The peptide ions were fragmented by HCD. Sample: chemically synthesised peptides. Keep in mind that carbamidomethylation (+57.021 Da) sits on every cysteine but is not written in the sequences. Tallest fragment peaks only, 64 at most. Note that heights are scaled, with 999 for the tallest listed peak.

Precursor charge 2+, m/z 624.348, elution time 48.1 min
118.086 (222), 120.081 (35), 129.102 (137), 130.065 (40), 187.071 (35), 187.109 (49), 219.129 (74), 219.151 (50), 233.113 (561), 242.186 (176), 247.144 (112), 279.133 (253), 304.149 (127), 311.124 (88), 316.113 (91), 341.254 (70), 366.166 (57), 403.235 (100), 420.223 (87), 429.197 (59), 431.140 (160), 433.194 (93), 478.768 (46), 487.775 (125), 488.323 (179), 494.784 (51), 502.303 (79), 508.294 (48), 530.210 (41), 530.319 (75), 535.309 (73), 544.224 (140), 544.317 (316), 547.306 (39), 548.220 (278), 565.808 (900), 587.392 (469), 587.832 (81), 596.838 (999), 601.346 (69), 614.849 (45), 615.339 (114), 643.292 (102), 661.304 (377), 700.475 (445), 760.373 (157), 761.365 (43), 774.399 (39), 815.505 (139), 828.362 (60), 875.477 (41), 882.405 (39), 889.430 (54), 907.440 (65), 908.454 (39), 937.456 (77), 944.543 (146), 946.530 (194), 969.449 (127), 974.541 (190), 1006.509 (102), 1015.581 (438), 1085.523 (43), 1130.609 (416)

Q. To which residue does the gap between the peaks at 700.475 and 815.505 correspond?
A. It works out to 115.030, which fits aspartate (D) (residue mass 115.027).

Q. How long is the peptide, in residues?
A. Peptide length = 11 residues.

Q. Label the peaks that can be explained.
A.
mz,ion
118.086,y1
233.113,y2
304.149,y3
433.194,y4
548.220,y5
661.304,y6
760.373,y7
907.440,y8
1006.509,y9
242.186,b2
341.254,b3
488.323,b4
587.392,b5
700.475,b6
815.505,b7
944.543,b8
1015.581,b9
508.294,b9^2+
1130.609,b10
565.808,b10^2+
530.210,y5-H2O
643.292,y6-H2O
889.430,y8-H2O
615.339,parent-H2O^2+
187.071,int. AD
219.151,int. VF-CO
247.144,int. VF
316.113,int. DEA
429.197,int. LDEA
431.140,int. DEAD
120.081,imm(F)

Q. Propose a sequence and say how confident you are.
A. IKVFVLDEADV
Confidence in the match: 0.99
Next best: none

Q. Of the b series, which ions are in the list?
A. b2, b3, b4, b5, b6, b7, b8, b9 and b10.